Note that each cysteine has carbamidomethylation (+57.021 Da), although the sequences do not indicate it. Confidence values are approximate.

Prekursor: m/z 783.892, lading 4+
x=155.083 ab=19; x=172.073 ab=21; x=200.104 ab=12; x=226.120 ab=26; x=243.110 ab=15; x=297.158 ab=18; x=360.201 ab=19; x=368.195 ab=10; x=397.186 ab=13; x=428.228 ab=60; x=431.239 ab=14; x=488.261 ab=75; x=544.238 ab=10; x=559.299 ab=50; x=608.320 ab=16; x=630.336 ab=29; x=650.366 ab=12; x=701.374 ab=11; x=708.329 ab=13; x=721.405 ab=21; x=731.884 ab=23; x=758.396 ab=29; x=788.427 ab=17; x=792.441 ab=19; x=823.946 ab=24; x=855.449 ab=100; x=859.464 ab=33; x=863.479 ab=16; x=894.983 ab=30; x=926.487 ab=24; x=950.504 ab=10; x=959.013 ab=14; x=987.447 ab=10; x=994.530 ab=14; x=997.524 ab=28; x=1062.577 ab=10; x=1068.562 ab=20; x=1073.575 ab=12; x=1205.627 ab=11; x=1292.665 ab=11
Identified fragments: 360.201 y4, 431.239 y5, 488.261 y6, 559.299 y7, 630.336 y8, 701.374 y9, 758.396 y10, 855.449 y11, 428.228 y11++, 926.487 y12, 997.524 y13, 1068.562 y14, 1205.627 y15, 1292.665 y16, 731.884 y18++, 788.427 y19++, 823.946 y20++, 859.464 y21++, 894.983 y22++, 959.013 y23++, 994.530 y24++, 1073.575 y26++, 172.073 b2, 243.110 b3, 544.238 b6, 987.447 b11, 950.504 y23-NH3++, 397.186 b5-H2O, 155.083 internal PG, 200.104 internal AQ, 226.120 internal APG, 297.158 internal AAPG, 368.195 internal PGAAA
Best candidate: GNATAEEGSGLSAAQAAALGLSHAAAPGAAAGAGGAR
Confidence: near certain, 99%
Calculated mass: 3131.5344 Da | Protein: Ankyrin repeat domain-containing protein 17 isoform X1 (LOC113496677, A0A7E5VUF2) | Stretches of unproven order: G1-N2, T4-E6, E7-L11, S12-A13, G20-L21, G34-R37

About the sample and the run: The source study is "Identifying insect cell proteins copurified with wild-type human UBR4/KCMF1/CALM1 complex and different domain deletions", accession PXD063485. The biological material was derived from Trichoplusia ni. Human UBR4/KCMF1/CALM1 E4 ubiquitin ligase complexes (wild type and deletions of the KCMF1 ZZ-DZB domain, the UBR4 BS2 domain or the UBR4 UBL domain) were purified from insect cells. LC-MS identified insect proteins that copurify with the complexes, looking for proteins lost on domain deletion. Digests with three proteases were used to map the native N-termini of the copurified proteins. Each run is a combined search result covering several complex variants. Conditions of this sample: strain: High Five cells; material: purified recombinant human UBR4/KCMF1/CALM1 complex with copurified insect proteins; extract: HisTrap affinity and size-exclusion purification. Digestion protease: trypsin. Spectra were acquired by HCD fragmentation; the instrument was Orbitrap Exploris 480.